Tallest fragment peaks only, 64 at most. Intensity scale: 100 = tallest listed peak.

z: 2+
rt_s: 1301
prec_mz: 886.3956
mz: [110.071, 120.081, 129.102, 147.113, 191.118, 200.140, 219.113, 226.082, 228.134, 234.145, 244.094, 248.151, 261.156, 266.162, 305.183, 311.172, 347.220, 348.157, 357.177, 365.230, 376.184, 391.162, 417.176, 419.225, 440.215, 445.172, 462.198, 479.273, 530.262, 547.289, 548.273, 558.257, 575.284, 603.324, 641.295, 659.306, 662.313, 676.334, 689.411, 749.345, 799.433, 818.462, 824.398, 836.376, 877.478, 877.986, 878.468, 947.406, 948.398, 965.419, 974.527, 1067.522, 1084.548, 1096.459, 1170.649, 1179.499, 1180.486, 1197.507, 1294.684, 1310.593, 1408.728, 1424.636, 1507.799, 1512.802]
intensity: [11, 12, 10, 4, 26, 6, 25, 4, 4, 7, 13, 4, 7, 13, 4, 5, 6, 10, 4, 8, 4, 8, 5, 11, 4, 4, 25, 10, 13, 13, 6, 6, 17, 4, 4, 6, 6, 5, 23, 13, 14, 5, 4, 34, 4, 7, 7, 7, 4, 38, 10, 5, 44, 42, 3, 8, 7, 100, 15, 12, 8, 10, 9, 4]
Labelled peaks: y1 +K (147.11); y2 +S (234.15); y3 +A (305.18); y4 +N (419.23); y5 +E (548.27); y6 +N (662.31); y7 +S (749.35); y8 +S (836.38); y9 +E (965.42); y10 +M (1096.46); y11 +T (1197.51); y12 +I (1310.59); y13 +N (1424.64); b2 +AF (219.11); b3 +E (348.16); b4 +N (462.20); b5 +I (575.28); b6 +T (676.33); y1-H2O (129.10); y5-H2O (530.26); y9-H2O (947.41); y9-NH3 (948.40); y11-H2O (1179.50); y11-NH3 (1180.49); b4-NH3 (445.17); b5-NH3 (558.26); b6-NH3 (659.31); a2 (191.12); a5 (547.29); int. NI-CO (200.14); int. EN-H2O (226.08); int. NI (228.13); int. EN (244.09); int. ENI (357.18); int. FEN (391.16); immonium F (120.08)
Call: AFENITMESSNENASK
Match confidence: 99%
Mods: none
Elemental formula: C72H114N20O30S
Theoretical neutral mass: 1770.7730 Da
Error: +2.0 ppm
Explained intensity: 68%
Protein: Glutamate N-acetyltransferase (argJ, P62065)
Protein positions: 131-146
Protein's organism: Methanococcus maripaludis
Residues the ladder does not order: A1-F2
Likely interfering peptide: HKVNPIPGMPVNIDNK, charge 2, m/z 886.98; its peaks: y2 (261.16); b2 (266.16); b3 (365.23); y3 (376.18); b4 (479.27); b6 (689.41); y7 (799.43); b9 (974.53); y10 (1084.55); b11 (1170.65); y12 (1294.68); y13 (1408.73); y14 (1507.80); b14 (1512.80)

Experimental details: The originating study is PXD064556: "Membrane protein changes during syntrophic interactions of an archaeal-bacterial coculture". The study's record names Nitratidesulfovibrio vulgaris str. Hildenborough and Methanococcus maripaludis S2. Sample conditions: treatment: monoculture; material: whole cells; medium: CCMA medium, anaerobic, 37 °C; time: stationary phase. Proteins were digested with trypsin. Instrument: Orbitrap Exploris 480 (fragmentation by HCD).